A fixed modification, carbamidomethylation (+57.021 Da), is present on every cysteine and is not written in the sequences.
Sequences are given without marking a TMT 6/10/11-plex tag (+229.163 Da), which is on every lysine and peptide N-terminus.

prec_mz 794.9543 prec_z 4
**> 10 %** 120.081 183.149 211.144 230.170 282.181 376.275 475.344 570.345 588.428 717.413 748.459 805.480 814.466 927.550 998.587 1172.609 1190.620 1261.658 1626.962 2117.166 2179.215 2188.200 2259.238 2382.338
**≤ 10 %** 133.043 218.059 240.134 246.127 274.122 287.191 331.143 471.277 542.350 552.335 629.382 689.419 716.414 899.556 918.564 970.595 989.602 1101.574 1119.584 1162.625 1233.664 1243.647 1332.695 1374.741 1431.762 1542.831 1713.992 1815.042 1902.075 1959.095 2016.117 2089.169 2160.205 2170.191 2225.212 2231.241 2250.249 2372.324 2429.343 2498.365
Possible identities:
  GPSVFPLAPSSKSTSGGTAALGCLVK: 99%
PTMs: only the fixed ones
Chemical formula: C133[13C]12H241N32[15N]3O41S
Calculated mass: 3175.7884 Da
Precursor error: -0.1 ppm
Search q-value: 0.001
Explained peaks: 120.081 -> immonium F, 133.043 -> immonium C(cam), 183.149 -> internal PL-CO, 211.144 -> internal PL, 218.059 -> internal GC, 230.170 -> whole tag, 246.127 -> internal CL-CO, 274.122 -> internal CL, 282.181 -> internal PLA, 287.191 -> b1, 331.143 -> internal LGC, 376.275 -> y1, 471.277 -> b3, 475.344 -> y2, 542.350 -> a4, 552.335 -> b4-H2O, 570.345 -> b4, 588.428 -> y3, 629.382 -> internal PSSK, 689.419 -> a5, 716.414 -> internal PSSKS, 717.413 -> b5, 748.459 -> y4, 805.480 -> y5, 814.466 -> b6, 899.556 -> a7, 918.564 -> y6, 927.550 -> b7, 970.595 -> a8, 989.602 -> y7, 998.587 -> b8, 1626.962 -> b12, 1713.992 -> b13, 1815.042 -> b14, 1902.075 -> b15, 1959.095 -> b16, 2016.117 -> b17, 2089.169 -> a18, 2117.166 -> b18, 2160.205 -> a19, 2170.191 -> b19-H2O, 2179.215 -> y18, 2188.200 -> b19, 2231.241 -> a20, 2250.249 -> y19, 2259.238 -> b20, 2372.324 -> b21, 2429.343 -> b22

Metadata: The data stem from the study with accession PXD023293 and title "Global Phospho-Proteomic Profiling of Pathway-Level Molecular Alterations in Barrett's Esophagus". The sample material stems from Homo sapiens. Digested with trypsin. Acquired on Q Exactive HF-X. The peak lists were processed by MaxQuant, which moves fragments of known charge to their 1+ m/z.